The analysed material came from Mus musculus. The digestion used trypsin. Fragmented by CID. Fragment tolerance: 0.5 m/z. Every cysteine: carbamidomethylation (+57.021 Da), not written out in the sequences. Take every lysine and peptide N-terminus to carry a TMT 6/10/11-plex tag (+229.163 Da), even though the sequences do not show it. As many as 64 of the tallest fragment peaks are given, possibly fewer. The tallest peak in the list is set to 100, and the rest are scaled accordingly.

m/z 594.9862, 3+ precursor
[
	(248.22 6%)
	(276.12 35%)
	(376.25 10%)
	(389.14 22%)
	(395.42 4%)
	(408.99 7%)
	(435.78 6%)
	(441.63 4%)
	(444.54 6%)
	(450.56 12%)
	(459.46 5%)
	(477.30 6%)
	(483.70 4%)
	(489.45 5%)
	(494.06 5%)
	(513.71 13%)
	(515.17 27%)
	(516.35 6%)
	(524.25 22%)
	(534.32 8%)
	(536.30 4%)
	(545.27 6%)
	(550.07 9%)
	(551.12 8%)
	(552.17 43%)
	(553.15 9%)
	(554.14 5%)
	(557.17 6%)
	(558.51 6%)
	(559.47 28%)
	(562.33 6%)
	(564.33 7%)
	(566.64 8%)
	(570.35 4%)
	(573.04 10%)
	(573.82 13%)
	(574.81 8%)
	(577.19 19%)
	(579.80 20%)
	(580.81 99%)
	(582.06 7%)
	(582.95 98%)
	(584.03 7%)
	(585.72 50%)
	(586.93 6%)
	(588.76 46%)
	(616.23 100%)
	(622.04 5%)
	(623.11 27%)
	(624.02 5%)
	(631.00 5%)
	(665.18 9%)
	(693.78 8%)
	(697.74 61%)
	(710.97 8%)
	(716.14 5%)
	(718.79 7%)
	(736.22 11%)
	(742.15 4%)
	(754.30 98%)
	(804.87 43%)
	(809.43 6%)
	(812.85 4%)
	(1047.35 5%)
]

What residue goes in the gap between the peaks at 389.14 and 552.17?
The distance between the peaks is 163.03, which fits the residue mass of tyrosine (Y), 163.06.

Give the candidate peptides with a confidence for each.
NSGDITTELAYLTR - 0.99

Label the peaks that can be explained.
y(2) 276.12
y(3) 389.14
b(7)-H2O++ 450.56
y(8)++ 483.70
b(8)-H2O++ 515.17
b(8)++ 524.25
y(9)++ 534.32
y(4) 552.17
y(4) 13C 553.15
b(9)++ 580.81
parent-H2O+++ 588.76
b(10)++ 616.23
y(5) 623.11
y(5) 13C 624.02
b(11)++ 697.74
b(5) 716.14
y(6) 736.22
b(12)++ 754.30
b(13)++ 804.87
b(8) 1047.35

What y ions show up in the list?
y2, y3, y4, y5, y6, y8 and y9.